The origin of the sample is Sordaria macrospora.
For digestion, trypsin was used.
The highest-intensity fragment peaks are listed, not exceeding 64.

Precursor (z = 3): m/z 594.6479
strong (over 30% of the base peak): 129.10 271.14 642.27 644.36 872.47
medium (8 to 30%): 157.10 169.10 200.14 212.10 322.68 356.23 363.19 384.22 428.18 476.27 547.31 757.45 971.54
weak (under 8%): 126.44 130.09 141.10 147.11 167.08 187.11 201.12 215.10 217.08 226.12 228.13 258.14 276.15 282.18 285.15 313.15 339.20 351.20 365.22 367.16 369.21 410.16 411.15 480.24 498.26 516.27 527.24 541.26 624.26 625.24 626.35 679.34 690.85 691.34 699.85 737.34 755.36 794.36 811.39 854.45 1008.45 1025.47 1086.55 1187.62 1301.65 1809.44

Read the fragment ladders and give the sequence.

The neutral mass of the precursor (m/z 594.6479, 3+) is 1780.922 Da.

y series from the C-terminal end, starting value H2O + H+ (19.018):
y1 147.11: +128.09 = K
y2 276.15: +129.04 = E
y3 363.19: +87.04 = S
y4 476.27: +113.08 = L/I
y5 547.31: +71.04 = A
y6 644.36: +97.05 = P
y7 757.45: +113.09 = L/I
y8 872.47: +115.02 = D
y9 971.54: +99.07 = V
y10 1086.55: +115.01 = D
y11 1187.62: +101.07 = T
y12 1301.65: +114.03 = N
The whole peptide (MH+) lies 480.28 above the last y ion, matching residues not identified by this step

Reading the b ions from the N-terminus, with a proton (1.007) as the start:
b? 157.10: +156.09 = a gap that fits R, or G + V (order open)
b? 271.14: +114.04 = N
b? 384.22: +113.08 = L/I
b? 811.39: +427.17 = residues not identified by this step
b? 1025.47: +214.08 = a gap that fits D + V (order open)

Between the cleavages of b 384.22 and y 1301.65, by the precursor mass: 97.07 = P

Putting the steps together: <gap 156.09>NLPNTDVDLPALSEK. This is not a full sequence. Leu and Ile weigh the same, so both are written L.

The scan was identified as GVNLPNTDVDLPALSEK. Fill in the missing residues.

GV accounts for the 156.09 gap (calc. 156.090).
The whole peptide comes to 1780.921 Da, against 1780.922 measured.

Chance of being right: 99%
Matched peaks: y1+ = 147.11; y2+ = 276.15; y3+ = 363.19; y4+ = 476.27; y5+ = 547.31; y6+ = 644.36; y6++ = 322.68; y7+ = 757.45; y8+ = 872.47; y9+ = 971.54; y10+ = 1086.55; y11+ = 1187.62; y12+ = 1301.65; y13++ = 699.85; b2+ = 157.10; b3+ = 271.14; b4+ = 384.22; b8+ = 811.39; b10+ = 1025.47; y1-NH3+ = 130.09; y2-H2O+ = 258.14; y6-H2O+ = 626.35; y8-H2O+ = 854.45; y13-H2O++ = 690.85; y13-NH3++ = 691.34; b7-NH3+ = 679.34; b8-NH3+ = 794.36; b10-NH3+ = 1008.45; a2+ = 129.10; a4+ = 356.23; internal PA-CO = 141.10; internal PA = 169.10; internal DV-CO = 187.11; internal NL-CO = 200.14; internal LS = 201.12; internal PN = 212.10; internal DV = 215.10; internal TD = 217.08; internal NL = 228.13; internal LPA = 282.18; internal PNT = 313.15; internal PALS = 369.21; internal PNTD = 428.18; internal PALSE = 498.26; internal PNTDV = 527.24; internal PNTDVD = 642.27